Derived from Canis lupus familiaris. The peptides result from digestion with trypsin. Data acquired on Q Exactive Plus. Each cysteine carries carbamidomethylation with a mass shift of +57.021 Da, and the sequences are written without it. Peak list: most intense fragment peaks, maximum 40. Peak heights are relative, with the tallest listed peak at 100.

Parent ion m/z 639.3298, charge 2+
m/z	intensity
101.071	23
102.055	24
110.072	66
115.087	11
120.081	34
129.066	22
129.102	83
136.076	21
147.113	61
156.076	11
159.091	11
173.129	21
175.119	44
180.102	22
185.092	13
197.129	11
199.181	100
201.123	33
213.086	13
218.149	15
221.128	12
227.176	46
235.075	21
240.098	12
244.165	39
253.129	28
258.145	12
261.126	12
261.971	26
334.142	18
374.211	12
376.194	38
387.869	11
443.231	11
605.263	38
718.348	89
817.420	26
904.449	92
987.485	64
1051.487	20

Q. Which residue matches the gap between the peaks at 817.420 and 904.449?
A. The separation is 87.029, consistent with serine (S) at residue mass 87.032.

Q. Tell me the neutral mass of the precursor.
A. Using (m/z − 1.00728) × 2, the mass is 1276.645 Da.

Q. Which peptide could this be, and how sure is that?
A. IIM(+15.99)SVLNDNSR, very strong, 99%

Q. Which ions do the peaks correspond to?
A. 175.119 y1 +R; 376.194 y3 +NS; 605.263 y5 +ND; 718.348 y6 +L; 817.420 y7 +V; 904.449 y8 +S; 1051.487 y9 +M(+15.99); 227.176 b2 +II; 374.211 b3 +M(+15.99); 987.485 y9-CH4SO; 443.231 b4-H2O; 199.181 a2; 235.075 internal M(+15.99)S; 261.126 internal IM(+15.99); 334.142 internal M(+15.99)SV

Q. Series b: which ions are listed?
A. b2 and b3.

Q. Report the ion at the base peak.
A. The ion a2 gives the peak at m/z 199.181; it corresponds to the first 2 residues (II), charge 1+, minus CO.

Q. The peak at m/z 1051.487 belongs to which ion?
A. m/z 1051.487 is identified as y9, representing the last 9 residues (MSVLNDNSR), charge 1+.

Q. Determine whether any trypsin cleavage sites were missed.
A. The peptide contains none.